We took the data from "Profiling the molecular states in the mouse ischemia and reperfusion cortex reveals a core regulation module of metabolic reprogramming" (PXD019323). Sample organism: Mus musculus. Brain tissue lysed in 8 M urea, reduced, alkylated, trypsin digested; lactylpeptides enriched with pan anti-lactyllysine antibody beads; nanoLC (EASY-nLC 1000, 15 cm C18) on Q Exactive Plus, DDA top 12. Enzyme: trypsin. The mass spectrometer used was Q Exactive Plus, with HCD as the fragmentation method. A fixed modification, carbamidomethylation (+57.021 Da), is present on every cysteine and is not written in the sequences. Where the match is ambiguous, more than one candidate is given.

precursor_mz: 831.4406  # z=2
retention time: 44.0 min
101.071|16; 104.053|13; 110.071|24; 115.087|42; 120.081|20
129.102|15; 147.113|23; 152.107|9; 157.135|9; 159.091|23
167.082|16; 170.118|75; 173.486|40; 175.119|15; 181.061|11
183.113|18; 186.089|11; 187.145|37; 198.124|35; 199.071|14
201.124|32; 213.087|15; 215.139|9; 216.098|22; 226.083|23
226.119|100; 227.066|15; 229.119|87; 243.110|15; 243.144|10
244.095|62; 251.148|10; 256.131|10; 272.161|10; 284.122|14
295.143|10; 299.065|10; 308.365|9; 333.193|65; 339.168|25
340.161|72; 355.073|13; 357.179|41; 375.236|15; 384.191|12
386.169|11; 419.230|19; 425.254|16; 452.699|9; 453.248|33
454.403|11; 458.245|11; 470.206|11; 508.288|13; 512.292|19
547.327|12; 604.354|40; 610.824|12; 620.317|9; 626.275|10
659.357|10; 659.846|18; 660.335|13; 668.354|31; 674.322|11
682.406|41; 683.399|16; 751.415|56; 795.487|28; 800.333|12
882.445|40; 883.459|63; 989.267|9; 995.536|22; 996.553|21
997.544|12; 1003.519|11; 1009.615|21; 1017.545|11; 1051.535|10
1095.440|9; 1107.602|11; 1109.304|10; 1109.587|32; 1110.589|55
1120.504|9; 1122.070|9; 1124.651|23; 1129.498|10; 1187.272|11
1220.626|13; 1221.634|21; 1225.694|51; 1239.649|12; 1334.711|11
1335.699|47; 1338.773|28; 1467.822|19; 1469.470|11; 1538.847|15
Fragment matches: 101.071 = imm Q, 104.053 = imm M, 120.081 = imm F, 129.102 = y_1-H2O, 147.113 = y_1, 159.091 = imm W, 201.124 = a_2, 229.119 = b_2, 333.193 = y_2, 340.161 = int. PQN, 419.230 = int. FGK(+86.04), 453.248 = int. PQNL, 547.327 = y_3, 604.354 = y_4, 751.415 = y_5, 882.445 = y_6, 995.536 = y_7, 1109.587 = y_8, 1220.626 = y_9-NH3, 1334.711 = y_10
Best hit: LDVPQNLMFGK(+86.04)WK
Confidence: fairly confident
Mods: hydroxyisobutyrylation on K11
Calculated monoisotopic mass: 1660.8647 Da
Precursor mass error: +1.2 ppm
Explained intensity: 28%
Cleavages seen: 10 of 12
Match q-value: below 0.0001
Neutral mass: 1660.867 Da
Order not fixed by the main ion series: L1-D2, P4-Q5